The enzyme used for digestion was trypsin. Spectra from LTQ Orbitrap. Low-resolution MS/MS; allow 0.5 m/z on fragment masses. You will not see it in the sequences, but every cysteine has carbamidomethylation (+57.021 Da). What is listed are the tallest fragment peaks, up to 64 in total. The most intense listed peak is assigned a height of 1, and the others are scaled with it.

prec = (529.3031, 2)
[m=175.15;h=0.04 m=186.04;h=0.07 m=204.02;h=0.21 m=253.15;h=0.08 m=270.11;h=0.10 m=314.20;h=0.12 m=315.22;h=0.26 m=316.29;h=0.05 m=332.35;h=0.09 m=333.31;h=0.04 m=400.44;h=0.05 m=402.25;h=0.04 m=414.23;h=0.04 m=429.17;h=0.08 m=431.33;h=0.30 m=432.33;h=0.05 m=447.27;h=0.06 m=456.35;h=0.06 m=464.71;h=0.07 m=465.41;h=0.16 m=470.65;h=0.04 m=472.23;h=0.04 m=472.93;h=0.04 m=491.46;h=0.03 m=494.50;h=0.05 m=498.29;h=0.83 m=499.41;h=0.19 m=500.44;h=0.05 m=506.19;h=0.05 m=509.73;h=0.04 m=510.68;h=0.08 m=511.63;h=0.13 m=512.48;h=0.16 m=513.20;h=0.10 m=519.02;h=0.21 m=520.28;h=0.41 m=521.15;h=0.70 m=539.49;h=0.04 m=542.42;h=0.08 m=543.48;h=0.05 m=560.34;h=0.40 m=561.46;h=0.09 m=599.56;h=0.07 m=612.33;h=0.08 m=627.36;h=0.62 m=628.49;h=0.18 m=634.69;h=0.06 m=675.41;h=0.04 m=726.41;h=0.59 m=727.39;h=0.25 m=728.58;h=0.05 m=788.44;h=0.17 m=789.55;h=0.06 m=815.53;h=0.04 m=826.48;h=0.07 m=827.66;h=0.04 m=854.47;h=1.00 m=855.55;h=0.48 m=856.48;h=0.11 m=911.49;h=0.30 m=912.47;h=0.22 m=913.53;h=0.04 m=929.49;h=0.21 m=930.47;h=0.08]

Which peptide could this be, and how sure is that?
#1 LRIDEVQGK 99%

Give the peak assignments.
  186.04 y2-18
  204.02 y2
  253.15 b2-17
  270.11 b2
  314.20 y3-18 or b5^2
  315.22 y3-17
  332.35 y3
  414.23 y4-17
  431.33 y4
  432.33 y4 isotope
  472.93 y8^2
  498.29 b4
  499.41 b4 isotope
  520.28 parent-18^2
  521.15 parent-17^2
  560.34 y5
  561.46 y5 isotope
  627.36 b5
  628.49 b5 isotope
  675.41 y6
  726.41 b6
  727.39 b6 isotope
  788.44 y7
  789.55 y7 isotope
  826.48 a7
  854.47 b7
  855.55 b7 isotope
  911.49 b8
  912.47 b8 isotope